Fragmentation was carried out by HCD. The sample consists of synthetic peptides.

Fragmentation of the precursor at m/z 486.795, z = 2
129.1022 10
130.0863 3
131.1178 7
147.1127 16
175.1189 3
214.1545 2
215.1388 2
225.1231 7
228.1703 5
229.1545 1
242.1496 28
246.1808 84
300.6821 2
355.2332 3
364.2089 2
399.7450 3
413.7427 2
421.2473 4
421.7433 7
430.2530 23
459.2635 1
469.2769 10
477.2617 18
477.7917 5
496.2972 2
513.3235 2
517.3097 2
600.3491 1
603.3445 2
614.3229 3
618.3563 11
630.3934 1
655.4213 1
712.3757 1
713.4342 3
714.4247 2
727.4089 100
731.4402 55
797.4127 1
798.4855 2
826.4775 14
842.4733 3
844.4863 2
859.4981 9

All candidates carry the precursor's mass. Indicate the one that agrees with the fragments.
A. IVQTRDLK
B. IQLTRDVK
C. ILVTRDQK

It is B, IQLTRDVK. Match counts for b and y ions: 5 for A, 13 for B and 5 for C.

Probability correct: 0.99
Explained peaks: 129.1022 is y1-18 | 130.0863 is y1-17 | 147.1127 is y1 | 214.1545 is a2 | 215.1388 is LT internal | 225.1231 is b2-17 | 228.1703 is y2-18 | 229.1545 is y2-17 | 242.1496 is b2 | 246.1808 is y2 | 355.2332 is b3 | 364.2089 is b6^2 | 413.7427 is b7^2 | 421.2473 is y7-18^2 | 421.7433 is y7-17^2 | 430.2530 is y7^2 | 477.7917 is precursor-18^2 | 517.3097 is y4 | 600.3491 is y5-18 | 618.3563 is y5 | 713.4342 is y6-18 | 727.4089 is b6 | 731.4402 is y6 | 798.4855 is a7 | 826.4775 is b7 | 842.4733 is y7-17 | 859.4981 is y7